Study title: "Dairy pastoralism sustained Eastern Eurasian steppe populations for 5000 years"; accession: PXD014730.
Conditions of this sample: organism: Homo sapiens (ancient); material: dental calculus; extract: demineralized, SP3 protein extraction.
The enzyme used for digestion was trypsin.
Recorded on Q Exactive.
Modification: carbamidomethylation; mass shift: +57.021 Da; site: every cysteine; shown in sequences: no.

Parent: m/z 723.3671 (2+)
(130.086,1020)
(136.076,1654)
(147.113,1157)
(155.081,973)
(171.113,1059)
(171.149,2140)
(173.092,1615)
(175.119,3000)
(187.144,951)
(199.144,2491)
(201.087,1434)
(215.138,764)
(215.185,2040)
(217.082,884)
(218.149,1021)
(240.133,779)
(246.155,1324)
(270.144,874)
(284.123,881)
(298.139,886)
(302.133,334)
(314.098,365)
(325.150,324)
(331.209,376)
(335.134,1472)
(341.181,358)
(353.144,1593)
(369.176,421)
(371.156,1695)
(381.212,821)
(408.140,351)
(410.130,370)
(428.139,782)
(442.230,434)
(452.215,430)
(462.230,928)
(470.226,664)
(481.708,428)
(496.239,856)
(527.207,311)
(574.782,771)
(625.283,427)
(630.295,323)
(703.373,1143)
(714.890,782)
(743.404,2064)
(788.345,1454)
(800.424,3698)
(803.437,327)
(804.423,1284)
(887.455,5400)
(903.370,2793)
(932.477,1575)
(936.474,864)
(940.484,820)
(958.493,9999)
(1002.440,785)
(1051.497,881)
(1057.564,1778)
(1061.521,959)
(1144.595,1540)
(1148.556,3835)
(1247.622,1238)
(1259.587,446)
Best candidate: EATSVASGPALSEAR
Confidence: confident, 99%
Calculated monoisotopic mass: 1444.7158 Da
Mass error: +2.7 ppm
Cleavages seen: 10 of 14
Residues the ladder does not order: E1-A2, P9-L11, S12-E13
Fragment assignments:
155.081	int(GP)
171.113	int(VA)
173.092	a2
175.119	y1
201.087	b2
217.082	int(SE)
246.155	y2
284.123	b3-H2O
302.133	b3
371.156	b4-H2O
462.230	y4
470.226	b5-H2O
743.404	y7
800.424	y8
887.455	y9
940.484	y10-H2O
958.493	y10
1057.564	y11
1144.595	y12